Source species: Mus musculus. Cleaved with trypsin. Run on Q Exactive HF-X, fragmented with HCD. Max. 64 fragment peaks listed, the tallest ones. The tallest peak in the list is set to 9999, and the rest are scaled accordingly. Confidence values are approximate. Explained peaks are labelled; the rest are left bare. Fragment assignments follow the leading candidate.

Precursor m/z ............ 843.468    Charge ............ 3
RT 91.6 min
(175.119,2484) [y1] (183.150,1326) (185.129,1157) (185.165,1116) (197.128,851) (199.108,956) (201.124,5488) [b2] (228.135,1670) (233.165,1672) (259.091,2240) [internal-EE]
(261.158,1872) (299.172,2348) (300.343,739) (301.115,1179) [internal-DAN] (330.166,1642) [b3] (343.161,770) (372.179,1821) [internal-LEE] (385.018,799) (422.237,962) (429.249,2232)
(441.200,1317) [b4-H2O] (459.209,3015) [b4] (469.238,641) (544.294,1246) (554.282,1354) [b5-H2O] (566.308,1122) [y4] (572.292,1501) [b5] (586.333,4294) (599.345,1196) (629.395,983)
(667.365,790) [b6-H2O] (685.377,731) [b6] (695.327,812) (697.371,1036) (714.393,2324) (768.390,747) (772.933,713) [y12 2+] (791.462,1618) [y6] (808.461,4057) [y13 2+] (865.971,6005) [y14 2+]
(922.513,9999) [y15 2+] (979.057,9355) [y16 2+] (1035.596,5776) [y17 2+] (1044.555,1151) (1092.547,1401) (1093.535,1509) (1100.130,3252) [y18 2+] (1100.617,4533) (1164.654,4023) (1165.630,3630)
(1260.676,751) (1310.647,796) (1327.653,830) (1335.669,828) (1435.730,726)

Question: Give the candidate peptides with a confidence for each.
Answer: SLEELLLDANQLRELPKPFFR, 99%

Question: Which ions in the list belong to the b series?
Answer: b2, b3, b4, b5 and b6.

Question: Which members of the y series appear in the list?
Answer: y1, y4, y6, y12, y13, y14, y15, y16, y17 and y18.